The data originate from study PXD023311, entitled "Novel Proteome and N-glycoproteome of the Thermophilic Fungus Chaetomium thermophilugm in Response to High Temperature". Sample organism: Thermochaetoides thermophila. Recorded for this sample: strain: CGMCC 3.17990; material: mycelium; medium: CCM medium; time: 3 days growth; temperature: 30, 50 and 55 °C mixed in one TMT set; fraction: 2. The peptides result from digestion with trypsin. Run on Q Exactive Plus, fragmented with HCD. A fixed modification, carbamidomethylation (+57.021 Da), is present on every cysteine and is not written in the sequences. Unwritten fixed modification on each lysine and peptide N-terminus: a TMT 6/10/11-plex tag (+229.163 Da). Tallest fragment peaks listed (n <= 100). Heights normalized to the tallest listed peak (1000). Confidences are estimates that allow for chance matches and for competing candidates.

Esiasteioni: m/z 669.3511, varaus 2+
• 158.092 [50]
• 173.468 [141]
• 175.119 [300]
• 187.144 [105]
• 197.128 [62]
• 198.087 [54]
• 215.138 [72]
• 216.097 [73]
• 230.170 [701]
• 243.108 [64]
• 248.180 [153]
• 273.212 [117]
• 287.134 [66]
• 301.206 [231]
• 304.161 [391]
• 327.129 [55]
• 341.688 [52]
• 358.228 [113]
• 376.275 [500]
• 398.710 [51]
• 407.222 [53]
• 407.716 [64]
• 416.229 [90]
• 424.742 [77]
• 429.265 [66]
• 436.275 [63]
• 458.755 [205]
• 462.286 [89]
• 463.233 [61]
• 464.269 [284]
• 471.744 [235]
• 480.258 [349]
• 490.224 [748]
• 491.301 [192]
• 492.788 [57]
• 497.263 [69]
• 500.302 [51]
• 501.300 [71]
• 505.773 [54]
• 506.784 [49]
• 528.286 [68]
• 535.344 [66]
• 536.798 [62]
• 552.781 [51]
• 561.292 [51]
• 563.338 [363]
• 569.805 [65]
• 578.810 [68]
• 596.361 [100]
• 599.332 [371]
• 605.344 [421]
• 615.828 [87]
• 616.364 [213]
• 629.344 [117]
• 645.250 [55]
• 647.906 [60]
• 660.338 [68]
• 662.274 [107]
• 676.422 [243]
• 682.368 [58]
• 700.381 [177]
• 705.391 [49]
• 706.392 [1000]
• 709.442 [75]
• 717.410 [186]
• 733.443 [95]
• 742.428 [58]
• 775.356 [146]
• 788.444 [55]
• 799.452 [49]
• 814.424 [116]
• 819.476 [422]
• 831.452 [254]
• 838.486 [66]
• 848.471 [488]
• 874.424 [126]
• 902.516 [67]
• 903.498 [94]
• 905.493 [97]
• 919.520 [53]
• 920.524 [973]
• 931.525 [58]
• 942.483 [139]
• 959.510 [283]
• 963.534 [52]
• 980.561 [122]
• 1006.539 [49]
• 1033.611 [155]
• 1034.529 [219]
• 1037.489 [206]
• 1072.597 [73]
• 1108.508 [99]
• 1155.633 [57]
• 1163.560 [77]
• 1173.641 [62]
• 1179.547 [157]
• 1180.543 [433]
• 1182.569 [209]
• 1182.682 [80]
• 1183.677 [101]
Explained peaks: 175.119 [y1 +R], 304.161 [y2 +E], 490.224 [y4 +GE], 662.274 [y6 +GN[Deamidated]], 775.356 [y7 +I], 874.424 [y8 +V], 1037.489 [y9 +Y], 301.206 [b1 +A], 464.269 [b2 +Y], 563.338 [b3 +V], 676.422 [b4 +I], 733.443 [b5 +G], 848.471 [b6 +N[Deamidated]], 905.493 [b7 +G], 1034.529 [b8 +E], 158.092 [y1-NH3], 287.134 [y2-NH3], 645.250 [y6-NH3], 273.212 [a1], 436.275 [a2], 535.344 [a3], 1006.539 [a8], 660.338 [p-H2O^2], 230.170 [tag ion]
Proposed peptides:
1) AYVIGN[Deamidated]GEER, probability 0.90
Modifications: deamidation on N6
Molecular formula: C55[13C]4H93N14[15N]O20
Error: +3.8 ppm
Intensity explained: 32%
Backbone bonds with an ion: 9 of 9
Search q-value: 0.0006
Precursor neutral mass: 1336.688 Da
Order not fixed by the main ion series: none